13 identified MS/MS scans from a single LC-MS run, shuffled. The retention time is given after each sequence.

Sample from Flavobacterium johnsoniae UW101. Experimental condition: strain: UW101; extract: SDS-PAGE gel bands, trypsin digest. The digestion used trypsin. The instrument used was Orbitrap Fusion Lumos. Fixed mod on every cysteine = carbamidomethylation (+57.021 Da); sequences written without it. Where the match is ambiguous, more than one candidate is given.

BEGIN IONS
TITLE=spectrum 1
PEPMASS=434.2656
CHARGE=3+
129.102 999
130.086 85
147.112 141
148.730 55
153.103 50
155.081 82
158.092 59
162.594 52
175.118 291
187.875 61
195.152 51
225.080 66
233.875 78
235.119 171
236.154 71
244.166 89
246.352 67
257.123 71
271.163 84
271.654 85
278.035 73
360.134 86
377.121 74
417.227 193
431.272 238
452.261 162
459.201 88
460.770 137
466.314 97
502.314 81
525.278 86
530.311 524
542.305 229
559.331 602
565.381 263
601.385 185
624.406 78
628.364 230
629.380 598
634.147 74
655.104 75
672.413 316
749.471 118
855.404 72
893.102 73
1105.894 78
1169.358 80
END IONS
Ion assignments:
* 175.118 = y1
* 431.272 = y3
* 559.331 = y4
* 672.413 = y5
* 417.227 = b3
* 530.311 = b4
* 629.380 = b5
* 158.092 = y1-NH3
* 542.305 = y4-NH3
* 271.654 = y4-NH3 2+
* 466.314 = b4-CH4SO
* 565.381 = b5-CH4SO
* 502.314 = a4
* 601.385 = a5
* 257.123 = internal QQ
Match: M(ox)RILVIQQKR (confident)
Recorded at 23.3 min

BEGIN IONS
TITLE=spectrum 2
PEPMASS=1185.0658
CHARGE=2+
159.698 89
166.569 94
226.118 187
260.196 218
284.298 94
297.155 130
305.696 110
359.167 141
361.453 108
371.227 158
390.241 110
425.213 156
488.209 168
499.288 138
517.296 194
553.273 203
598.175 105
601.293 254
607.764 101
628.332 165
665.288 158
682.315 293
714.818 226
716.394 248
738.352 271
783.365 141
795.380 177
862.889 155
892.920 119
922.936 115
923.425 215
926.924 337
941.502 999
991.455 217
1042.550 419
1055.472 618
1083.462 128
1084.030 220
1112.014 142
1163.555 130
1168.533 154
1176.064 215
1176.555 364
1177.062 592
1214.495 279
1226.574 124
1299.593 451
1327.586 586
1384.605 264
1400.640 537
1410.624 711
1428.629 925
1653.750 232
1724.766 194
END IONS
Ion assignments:
* 260.196 = y2
* 517.296 = y4
* 716.394 = y6
* 941.502 = y8
* 1042.550 = y9
* 1084.030 = y18 2+
* 359.167 = b3
* 488.209 = b4
* 601.293 = b5
* 738.352 = b6
* 795.380 = b7
* 923.425 = b8
* 1083.462 = b9
* 1214.495 = b10
* 1327.586 = b11
* 1428.629 = b12
* 714.818 = b12 2+
* 1653.750 = b14
* 1724.766 = b15
* 862.889 = b15 2+
* 926.924 = b16 2+
* 1055.472 = b18 2+
* 1112.014 = b19 2+
* 371.227 = y3-H2O
* 499.288 = y4-H2O
* 628.332 = y5-NH3
* 1410.624 = b12-H2O
* 1299.593 = a11
* 1400.640 = a12
* 1176.064 = parent-H2O 2+
* 1176.555 = parent-NH3 2+
* 226.118 = internal PQ
* 297.155 = internal PQA
* 425.213 = internal PQAQ
* 553.273 = internal PQAQQ
* 682.315 = internal PQAQQE
* 1177.062 = parent-NH3 2+ iso1
Match: SDRELHGQCMITPQAQQEIK (confident)
Recorded at 27.7 min

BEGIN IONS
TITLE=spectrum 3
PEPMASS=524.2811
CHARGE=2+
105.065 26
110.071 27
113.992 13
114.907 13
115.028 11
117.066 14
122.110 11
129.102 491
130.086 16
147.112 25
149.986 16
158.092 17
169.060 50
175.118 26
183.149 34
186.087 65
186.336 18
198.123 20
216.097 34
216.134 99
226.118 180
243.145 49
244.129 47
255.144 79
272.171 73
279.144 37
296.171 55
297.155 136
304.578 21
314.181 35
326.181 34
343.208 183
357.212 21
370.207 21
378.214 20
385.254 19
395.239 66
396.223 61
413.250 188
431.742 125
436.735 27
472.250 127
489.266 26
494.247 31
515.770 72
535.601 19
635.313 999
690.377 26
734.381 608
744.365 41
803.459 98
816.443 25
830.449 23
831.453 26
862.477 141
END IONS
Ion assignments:
* 175.118 = y1
* 272.171 = y2
* 343.208 = y3
* 472.250 = y4
* 635.313 = y5
* 734.381 = y6
* 862.477 = y7
* 431.742 = y7 2+
* 186.087 = b2
* 314.181 = b3
* 413.250 = b4
* 255.144 = y2-NH3
* 326.181 = y3-NH3
* 169.060 = b2-NH3
* 296.171 = b3-H2O
* 297.155 = b3-NH3
* 395.239 = b4-H2O
* 396.223 = b4-NH3
* 198.123 = b4-H2O 2+
* 158.092 = a2
* 385.254 = a4
* 515.770 = parent-NH3 2+
* 243.145 = internal NK
Match: ANKVYEAPR (confident)
Recorded at 20.2 min

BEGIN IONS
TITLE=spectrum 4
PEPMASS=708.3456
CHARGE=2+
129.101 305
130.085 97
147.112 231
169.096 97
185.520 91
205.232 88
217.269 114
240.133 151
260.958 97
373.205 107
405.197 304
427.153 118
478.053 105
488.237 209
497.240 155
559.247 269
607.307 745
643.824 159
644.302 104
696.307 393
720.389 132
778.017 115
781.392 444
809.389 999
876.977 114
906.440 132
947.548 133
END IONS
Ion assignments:
* 147.112 = y1
* 607.307 = y5
* 720.389 = y6
* 559.247 = b5
* 696.307 = b6
* 809.389 = b7
* 405.197 = b7 2+
* 906.440 = b8
* 497.240 = b9 2+
* 129.101 = y1-H2O
* 130.085 = y1-NH3
* 488.237 = b9-H2O 2+
* 781.392 = a7
Match: SAREDHLPSFEK (confident)
Recorded at 24.7 min

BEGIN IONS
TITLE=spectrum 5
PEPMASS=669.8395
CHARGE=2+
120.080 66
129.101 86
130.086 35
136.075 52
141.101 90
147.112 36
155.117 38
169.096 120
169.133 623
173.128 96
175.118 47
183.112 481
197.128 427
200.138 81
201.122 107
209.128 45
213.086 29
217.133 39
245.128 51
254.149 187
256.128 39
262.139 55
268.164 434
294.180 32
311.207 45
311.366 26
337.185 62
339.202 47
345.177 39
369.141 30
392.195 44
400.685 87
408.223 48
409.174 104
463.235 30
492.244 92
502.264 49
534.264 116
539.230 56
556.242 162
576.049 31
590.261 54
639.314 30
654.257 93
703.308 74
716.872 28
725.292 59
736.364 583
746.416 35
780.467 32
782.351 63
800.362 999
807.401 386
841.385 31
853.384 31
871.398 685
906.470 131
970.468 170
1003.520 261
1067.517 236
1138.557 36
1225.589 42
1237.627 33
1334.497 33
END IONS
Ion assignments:
* 147.112 = y1
* 262.139 = y2
* 409.174 = y3
* 556.242 = y4
* 703.308 = y5
* 800.362 = y6
* 400.685 = y6 2+
* 871.398 = y7
* 970.468 = y8
* 1067.517 = y9
* 534.264 = y9 2+
* 1138.557 = y10
* 1225.589 = y11
* 201.122 = b2
* 129.101 = y1-H2O
* 130.086 = y1-NH3
* 345.177 = y3-CH4SO
* 492.244 = y4-CH4SO
* 639.314 = y5-CH4SO
* 736.364 = y6-CH4SO
* 782.351 = y6-H2O
* 807.401 = y7-CH4SO
* 853.384 = y7-H2O
* 906.470 = y8-CH4SO
* 1003.520 = y9-CH4SO
* 502.264 = y9-CH4SO 2+
* 183.112 = b2-H2O
* 254.149 = b3-H2O
* 173.128 = a2
* 141.101 = internal AP-CO
* 169.096 = internal AP
* 169.133 = internal PV-CO
* 197.128 = internal PV
* 217.133 = internal PF-CO
* 245.128 = internal PF
* 256.128 = internal SAP
* 268.164 = internal APV
* 339.202 = internal APVA
* 392.195 = internal PFF
* 463.235 = internal APFF
* 539.230 = internal PFFM(ox)
* 654.257 = internal PFFM(ox)D
* 120.080 = immonium F
Match: LSAPVAPFFM(ox)DK (confident)
Recorded at 42.4 min

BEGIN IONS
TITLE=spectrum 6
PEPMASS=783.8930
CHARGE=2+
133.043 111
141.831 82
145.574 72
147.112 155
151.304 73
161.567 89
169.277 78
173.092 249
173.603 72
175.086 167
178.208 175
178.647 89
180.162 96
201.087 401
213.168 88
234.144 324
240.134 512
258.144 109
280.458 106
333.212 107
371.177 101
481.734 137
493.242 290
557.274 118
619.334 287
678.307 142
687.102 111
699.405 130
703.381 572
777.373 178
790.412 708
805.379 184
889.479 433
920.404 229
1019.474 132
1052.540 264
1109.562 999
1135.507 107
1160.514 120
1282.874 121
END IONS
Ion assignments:
* 147.112 = y1
* 234.144 = y2
* 333.212 = y3
* 493.242 = y4
* 703.381 = y6
* 790.412 = y7
* 889.479 = y8
* 1052.540 = y9
* 1109.562 = y10
* 619.334 = y11 2+
* 201.087 = b2
* 678.307 = b6
* 777.373 = b7
* 173.092 = a2
* 240.134 = internal EK-H2O
* 258.144 = internal EK
* 557.274 = internal PICVS
* 133.043 = immonium C(cam)
Match: AEEKGYVSPICVSK (confident)
Recorded at 27.9 min

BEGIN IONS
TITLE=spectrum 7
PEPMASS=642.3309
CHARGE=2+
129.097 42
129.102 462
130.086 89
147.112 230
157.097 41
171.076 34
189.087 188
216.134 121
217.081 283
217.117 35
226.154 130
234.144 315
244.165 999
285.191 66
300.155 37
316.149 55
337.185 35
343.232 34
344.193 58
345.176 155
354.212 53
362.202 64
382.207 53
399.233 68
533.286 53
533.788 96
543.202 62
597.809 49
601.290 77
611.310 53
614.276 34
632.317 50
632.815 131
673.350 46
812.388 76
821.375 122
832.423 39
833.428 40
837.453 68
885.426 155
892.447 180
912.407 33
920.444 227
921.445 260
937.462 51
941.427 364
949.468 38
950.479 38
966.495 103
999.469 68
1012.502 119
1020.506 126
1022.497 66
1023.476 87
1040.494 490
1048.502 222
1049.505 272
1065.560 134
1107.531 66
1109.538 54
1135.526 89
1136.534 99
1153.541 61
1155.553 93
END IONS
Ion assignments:
* 147.112 = y1
* 244.165 = y2
* 343.232 = y3
* 673.350 = y6
* 885.426 = y8
* 999.469 = y9
* 1155.553 = y11
* 285.191 = b3
* 399.233 = b4
* 611.310 = b6
* 812.388 = b8
* 941.427 = b9
* 1040.494 = b10
* 129.102 = y1-H2O
* 130.086 = y1-NH3
* 226.154 = y2-H2O
* 382.207 = b4-NH3
* 1023.476 = b10-NH3
* 1012.502 = a10
* 543.202 = internal PDSNE
Match: KGVNPDSNEVPK (confident)
Further peaks fit a co-eluting peptide: SEVERYGVQSK (2+), giving b2 217.081, y2 234.144, b3 316.149, y3 362.202, b5 601.290, b7 821.375, y7 837.453, b8 920.444, y8 966.495, b9 1048.502, y9 1065.560, b10 1135.526
Recorded at 21.3 min

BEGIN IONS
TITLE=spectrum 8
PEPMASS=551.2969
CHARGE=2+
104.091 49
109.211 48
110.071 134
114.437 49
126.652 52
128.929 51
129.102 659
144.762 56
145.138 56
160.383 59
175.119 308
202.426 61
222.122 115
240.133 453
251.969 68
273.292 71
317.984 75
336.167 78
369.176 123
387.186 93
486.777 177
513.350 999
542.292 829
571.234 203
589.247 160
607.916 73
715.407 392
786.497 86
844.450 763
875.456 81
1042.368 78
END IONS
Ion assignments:
* 175.119 = y1
* 513.350 = y4
* 715.407 = y6
* 844.450 = y7
* 486.777 = y8 2+
* 387.186 = b3
* 589.247 = b5
* 240.133 = b2-H2O
* 369.176 = b3-H2O
* 571.234 = b5-H2O
* 542.292 = parent-H2O 2+
Match: EKESDPLKR (confident)
Recorded at 18.7 min

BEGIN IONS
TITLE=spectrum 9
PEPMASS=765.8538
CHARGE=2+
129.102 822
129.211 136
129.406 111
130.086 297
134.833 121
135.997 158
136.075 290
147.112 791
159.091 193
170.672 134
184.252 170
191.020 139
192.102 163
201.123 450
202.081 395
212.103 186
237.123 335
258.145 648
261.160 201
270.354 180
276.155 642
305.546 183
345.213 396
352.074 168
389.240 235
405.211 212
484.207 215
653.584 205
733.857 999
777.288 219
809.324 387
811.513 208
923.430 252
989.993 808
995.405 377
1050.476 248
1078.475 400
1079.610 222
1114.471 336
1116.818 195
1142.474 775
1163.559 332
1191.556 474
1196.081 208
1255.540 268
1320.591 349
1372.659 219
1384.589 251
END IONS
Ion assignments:
* 147.112 = y1
* 276.155 = y2
* 389.240 = y3
* 809.324 = b6
* 995.405 = b7
* 1142.474 = b8
* 1255.540 = b9
* 1384.589 = b10
* 129.102 = y1-H2O
* 130.086 = y1-NH3
* 258.145 = y2-H2O
* 1078.475 = b8-CH4SO
* 1191.556 = b9-CH4SO
* 1320.591 = b10-CH4SO
* 1114.471 = a8
* 733.857 = parent-CH4SO 2+
* 159.091 = immonium W
Match: M(ox)NDRFEWFLEK (confident)
Recorded at 38.7 min

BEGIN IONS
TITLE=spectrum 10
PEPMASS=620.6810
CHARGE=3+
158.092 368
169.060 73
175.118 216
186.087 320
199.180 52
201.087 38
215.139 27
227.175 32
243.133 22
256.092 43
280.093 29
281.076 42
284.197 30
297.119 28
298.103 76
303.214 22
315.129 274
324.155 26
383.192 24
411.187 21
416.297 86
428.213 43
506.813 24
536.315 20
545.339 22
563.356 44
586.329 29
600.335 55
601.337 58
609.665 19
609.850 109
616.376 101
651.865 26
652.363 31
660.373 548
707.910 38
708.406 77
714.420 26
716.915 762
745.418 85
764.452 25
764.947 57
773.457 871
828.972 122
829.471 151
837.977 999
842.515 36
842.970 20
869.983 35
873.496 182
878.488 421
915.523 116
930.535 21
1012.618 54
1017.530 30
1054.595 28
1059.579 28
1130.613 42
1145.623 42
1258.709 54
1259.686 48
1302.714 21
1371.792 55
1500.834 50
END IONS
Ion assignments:
* 175.118 = y1
* 303.214 = y2
* 416.297 = y3
* 545.339 = y4
* 616.376 = y5
* 745.418 = y6
* 915.523 = y8
* 536.315 = y9 2+
* 609.850 = y10 2+
* 660.373 = y11 2+
* 716.915 = y12 2+
* 773.457 = y13 2+
* 837.977 = y14 2+
* 873.496 = y15 2+
* 186.087 = b2
* 315.129 = b3
* 428.213 = b4
* 1054.595 = y9-NH3
* 601.337 = y10-NH3 2+
* 1302.714 = y11-NH3
* 651.865 = y11-NH3 2+
* 707.910 = y12-H2O 2+
* 708.406 = y12-NH3 2+
* 764.452 = y13-H2O 2+
* 764.947 = y13-NH3 2+
* 828.972 = y14-H2O 2+
* 829.471 = y14-NH3 2+
* 169.060 = b2-NH3
* 297.119 = b3-H2O
* 298.103 = b3-NH3
* 411.187 = b4-NH3
* 158.092 = a2
* 199.180 = internal LL-CO
* 201.087 = internal AE
* 215.139 = internal LT
* 227.175 = internal LL
* 243.133 = internal EL
* 652.363 = y11-NH3 2+ iso1
Match: NAELLTFRGIEAEIKR (confident)
Recorded at 38.2 min

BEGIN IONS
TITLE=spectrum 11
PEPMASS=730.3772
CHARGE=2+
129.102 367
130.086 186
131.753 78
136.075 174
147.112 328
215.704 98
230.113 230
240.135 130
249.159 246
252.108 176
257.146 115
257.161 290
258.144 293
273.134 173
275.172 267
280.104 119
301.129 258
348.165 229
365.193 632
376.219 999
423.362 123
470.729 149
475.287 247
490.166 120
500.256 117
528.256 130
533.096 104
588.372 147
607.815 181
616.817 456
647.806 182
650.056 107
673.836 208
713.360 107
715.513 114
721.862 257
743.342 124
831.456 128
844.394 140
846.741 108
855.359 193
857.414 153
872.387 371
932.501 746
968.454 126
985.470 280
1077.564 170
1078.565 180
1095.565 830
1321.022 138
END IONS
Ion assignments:
* 147.112 = y1
* 275.172 = y2
* 376.219 = y3
* 475.287 = y4
* 588.372 = y5
* 831.456 = y7
* 932.501 = y8
* 1095.565 = y9
* 616.817 = y10 2+
* 673.836 = y11 2+
* 365.193 = b3
* 528.256 = b4
* 743.342 = b6
* 872.387 = b7
* 985.470 = b8
* 129.102 = y1-H2O
* 130.086 = y1-NH3
* 257.161 = y2-H2O
* 258.144 = y2-NH3
* 1077.564 = y9-H2O
* 607.815 = y10-H2O 2+
* 348.165 = b3-NH3
* 855.359 = b7-NH3
* 968.454 = b8-NH3
* 844.394 = a7
* 721.862 = parent-NH3 2+
* 230.113 = internal TQ
* 252.108 = internal NH
* 273.134 = internal HY-CO
* 301.129 = internal HY
* 136.075 = immonium Y
* 1078.565 = y9-H2O iso1
Match: INHYTNELVTQK (confident)
Recorded at 25.1 min

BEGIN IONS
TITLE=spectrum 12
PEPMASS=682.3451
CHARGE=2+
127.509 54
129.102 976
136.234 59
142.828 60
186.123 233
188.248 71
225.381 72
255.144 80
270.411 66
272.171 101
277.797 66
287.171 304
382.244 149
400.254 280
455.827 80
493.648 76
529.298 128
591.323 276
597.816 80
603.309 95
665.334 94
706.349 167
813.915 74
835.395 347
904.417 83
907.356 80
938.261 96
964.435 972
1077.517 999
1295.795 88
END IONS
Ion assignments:
* 272.171 = y2
* 591.323 = y5
* 706.349 = y6
* 835.395 = y7
* 964.435 = y8
* 1077.517 = y9
* 603.309 = y10 2+
* 287.171 = b3
* 400.254 = b4
* 529.298 = b5
* 255.144 = y2-NH3
* 382.244 = b4-H2O
* 186.123 = internal GK
Match: TGKIEEDATFPR (confident)
Recorded at 26.9 min

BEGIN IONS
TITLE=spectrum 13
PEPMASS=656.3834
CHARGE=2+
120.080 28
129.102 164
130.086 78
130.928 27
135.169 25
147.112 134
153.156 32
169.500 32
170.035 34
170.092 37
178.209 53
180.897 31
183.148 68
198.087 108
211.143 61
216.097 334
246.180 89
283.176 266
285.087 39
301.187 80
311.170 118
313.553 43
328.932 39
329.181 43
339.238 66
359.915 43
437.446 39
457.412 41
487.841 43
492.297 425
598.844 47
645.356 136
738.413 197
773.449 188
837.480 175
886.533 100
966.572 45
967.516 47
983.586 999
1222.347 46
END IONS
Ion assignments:
* 147.112 = y1
* 246.180 = y2
* 645.356 = y6
* 773.449 = y7
* 886.533 = y8
* 983.586 = y9
* 492.297 = y9 2+
* 216.097 = b3
* 329.181 = b4
* 967.516 = b10
* 129.102 = y1-H2O
* 130.086 = y1-NH3
* 198.087 = b3-H2O
* 311.170 = b4-H2O
* 301.187 = a4
* 183.148 = internal IP-CO
* 211.143 = internal IP
* 339.238 = internal PLK
Match: GGTIPLKENGVVK (confident)
Recorded at 26.5 min